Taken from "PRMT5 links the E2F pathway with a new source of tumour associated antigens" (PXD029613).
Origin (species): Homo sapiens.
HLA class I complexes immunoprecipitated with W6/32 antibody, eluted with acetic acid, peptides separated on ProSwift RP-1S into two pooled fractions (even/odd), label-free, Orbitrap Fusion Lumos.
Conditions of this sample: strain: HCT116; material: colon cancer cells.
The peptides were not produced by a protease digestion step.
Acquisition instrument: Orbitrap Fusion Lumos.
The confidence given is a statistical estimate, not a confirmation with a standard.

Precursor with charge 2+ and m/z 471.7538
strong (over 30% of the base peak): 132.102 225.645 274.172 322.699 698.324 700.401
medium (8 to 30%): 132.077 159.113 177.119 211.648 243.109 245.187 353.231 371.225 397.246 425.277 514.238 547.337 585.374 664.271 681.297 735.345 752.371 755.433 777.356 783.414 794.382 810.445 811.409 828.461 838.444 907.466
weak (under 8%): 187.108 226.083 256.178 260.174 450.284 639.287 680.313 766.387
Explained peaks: [(700.401, "y6"), (698.324, "b6"), (132.102, "y1"), (811.409, "b7"), (783.414, "a7"), (794.382, "b7-NH3"), (585.374, "y5"), (828.461, "y7"), (681.297, "b6-NH3"), (810.445, "y7-H2O"), (243.109, "b2"), (514.238, "b4"), (245.187, "y2"), (226.083, "b2-NH3"), (680.313, "b6-H2O")]
Call: NQDRPSLL
Est. probability: 0.99
Chemical formula: C39H67N13O14; Mass error: +0.0 ppm; Backbone bonds with an ion: 6 of 7; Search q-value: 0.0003; Protein: Ceramide synthase 2 (CERS2, Q96G23); Location: 123-130; Taxon: Homo sapiens; Order taken from the database: P5-S6
Further peaks fit a co-eluting peptide: RVPPPPPIA [z=2] - b2 256.178, b3 353.231, y4 397.246, b4 450.284, b5 547.337